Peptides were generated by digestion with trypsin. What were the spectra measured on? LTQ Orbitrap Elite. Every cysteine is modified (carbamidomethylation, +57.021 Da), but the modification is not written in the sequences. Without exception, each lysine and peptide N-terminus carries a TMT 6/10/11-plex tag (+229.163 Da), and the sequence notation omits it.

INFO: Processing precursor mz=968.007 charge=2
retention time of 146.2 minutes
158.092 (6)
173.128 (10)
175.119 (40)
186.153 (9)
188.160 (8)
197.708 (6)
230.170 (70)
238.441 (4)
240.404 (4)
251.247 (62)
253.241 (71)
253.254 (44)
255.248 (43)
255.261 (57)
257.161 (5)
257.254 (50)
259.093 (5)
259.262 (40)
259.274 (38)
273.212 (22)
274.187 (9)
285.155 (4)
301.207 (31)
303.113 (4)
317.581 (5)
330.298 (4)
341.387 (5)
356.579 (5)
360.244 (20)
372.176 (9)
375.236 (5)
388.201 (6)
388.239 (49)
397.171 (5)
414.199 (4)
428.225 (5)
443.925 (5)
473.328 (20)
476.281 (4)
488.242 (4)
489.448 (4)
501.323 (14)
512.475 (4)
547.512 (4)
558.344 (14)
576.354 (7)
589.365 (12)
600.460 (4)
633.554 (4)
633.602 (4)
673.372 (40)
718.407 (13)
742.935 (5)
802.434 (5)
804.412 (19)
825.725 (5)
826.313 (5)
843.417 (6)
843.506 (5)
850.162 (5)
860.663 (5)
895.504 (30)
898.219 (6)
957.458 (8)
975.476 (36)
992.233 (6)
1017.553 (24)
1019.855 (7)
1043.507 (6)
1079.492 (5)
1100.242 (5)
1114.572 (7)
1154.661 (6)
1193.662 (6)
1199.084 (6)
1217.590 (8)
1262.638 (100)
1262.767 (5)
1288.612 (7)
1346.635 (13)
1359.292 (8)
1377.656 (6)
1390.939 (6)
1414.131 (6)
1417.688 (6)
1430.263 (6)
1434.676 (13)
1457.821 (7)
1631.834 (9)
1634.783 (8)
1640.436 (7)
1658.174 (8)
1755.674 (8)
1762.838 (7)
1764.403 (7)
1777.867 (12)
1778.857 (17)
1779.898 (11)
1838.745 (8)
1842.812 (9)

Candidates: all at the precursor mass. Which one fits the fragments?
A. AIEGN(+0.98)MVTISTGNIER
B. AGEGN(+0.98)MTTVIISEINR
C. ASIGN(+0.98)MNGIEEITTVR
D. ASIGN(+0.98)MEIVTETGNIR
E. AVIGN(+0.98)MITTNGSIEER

The answer is ASIGN(+0.98)MNGIEEITTVR, option C. b and y ions matched: 4 for A, 3 for B, 20 for C, 11 for D and 4 for E.

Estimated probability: 0.99
Interpreted peaks:
158.092 y1-NH3
175.119 y1
230.170 cleaved tag
257.161 y2-NH3
273.212 a1
274.187 y2
285.155 internal-NGI
301.207 b1
303.113 internal-MNG
360.244 a2
372.176 internal-IEE
375.236 y3
388.239 b2
414.199 internal-NGIE
473.328 a3
476.281 y4
501.323 b3
558.344 b4
589.365 y5
673.372 b5
718.407 y6
804.412 b6
957.458 b8-H2O
975.476 b8
1017.553 y9
1114.572 y10-NH3
1217.590 b10
1262.638 y11
1346.635 b11
1377.656 y12
1434.676 y13
1634.783 y15